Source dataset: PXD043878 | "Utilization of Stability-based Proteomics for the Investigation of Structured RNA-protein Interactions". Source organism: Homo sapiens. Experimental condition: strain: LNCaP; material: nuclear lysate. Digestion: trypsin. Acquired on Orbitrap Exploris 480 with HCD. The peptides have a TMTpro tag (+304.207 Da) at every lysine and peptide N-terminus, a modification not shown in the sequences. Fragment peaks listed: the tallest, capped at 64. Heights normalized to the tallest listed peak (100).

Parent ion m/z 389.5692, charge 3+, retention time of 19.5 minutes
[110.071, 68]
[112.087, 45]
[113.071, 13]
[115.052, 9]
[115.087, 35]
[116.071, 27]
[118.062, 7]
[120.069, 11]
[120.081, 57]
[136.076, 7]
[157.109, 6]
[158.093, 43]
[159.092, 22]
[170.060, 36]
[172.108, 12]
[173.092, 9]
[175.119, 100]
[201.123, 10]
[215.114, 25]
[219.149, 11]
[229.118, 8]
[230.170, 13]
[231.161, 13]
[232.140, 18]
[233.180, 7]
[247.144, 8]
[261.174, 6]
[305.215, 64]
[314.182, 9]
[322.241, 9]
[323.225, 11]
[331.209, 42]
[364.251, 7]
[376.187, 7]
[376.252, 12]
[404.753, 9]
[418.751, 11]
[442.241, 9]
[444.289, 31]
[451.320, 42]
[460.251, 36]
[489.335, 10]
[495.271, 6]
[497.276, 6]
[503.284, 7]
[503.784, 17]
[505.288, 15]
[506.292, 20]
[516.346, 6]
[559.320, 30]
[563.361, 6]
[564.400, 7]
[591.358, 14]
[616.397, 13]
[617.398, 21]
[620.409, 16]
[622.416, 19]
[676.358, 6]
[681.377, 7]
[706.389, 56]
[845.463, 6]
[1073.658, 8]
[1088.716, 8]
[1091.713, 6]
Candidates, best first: {"RFVEVGR": 0.99}
Calculated mass: 1165.6892 Da
Intensity explained: 47%
Backbone bonds with an ion: 6 of 6
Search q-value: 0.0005
Organism: Homo sapiens
Precursor neutral mass: 1165.686 Da
Order not shown by the fragments: none
Peak annotations: y1 +R at 175.119 | y2 +G at 232.140 | y3 +V at 331.209 | y4 +E at 460.251 | y5 +V at 559.320 | y6 +F at 706.389 | b1++ +R at 231.161 | b4++ +FVE at 418.751 | y1-H2O at 157.109 | y1-NH3 at 158.093 | y2-NH3 at 215.114 | y3-NH3 at 314.182 | y4-H2O at 442.241 | b2-NH3 at 591.358 | internal FVE at 376.187 | immonium R-NH3 at 112.087 | immonium F at 120.081 | tag ion at 305.215